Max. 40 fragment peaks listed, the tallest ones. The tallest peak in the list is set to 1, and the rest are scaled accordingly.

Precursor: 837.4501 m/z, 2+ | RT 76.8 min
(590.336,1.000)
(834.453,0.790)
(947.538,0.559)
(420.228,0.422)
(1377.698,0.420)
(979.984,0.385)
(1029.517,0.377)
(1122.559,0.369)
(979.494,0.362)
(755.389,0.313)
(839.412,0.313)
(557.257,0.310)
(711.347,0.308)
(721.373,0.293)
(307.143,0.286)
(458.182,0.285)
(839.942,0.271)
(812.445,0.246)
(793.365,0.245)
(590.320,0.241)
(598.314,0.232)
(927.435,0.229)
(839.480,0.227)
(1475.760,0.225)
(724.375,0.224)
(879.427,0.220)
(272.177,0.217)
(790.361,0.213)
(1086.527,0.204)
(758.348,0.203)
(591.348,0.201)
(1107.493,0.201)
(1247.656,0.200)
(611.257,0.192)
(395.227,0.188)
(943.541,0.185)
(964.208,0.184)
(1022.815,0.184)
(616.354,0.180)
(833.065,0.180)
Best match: VVVENGELIMGILC[+57.0215]K [99%]
Modified residues: carbamidomethylation on C14
Chemical formula: C73H128N18O22S2
Explained intensity: 34%
Cleavages seen: 9 of 14
Marked peaks:
590.336,y5+
834.453,y7+
947.538,y8+
420.228,y3+
721.373,y6+
307.143,y2+
598.314,b6+
1475.760,y13+
1247.656,y11+

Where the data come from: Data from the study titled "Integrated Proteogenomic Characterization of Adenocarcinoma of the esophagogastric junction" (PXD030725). Sample from Homo sapiens. Sample conditions: material: esophagogastric junction tissue. The digesting enzyme was trypsin. Spectra were acquired on autoflex.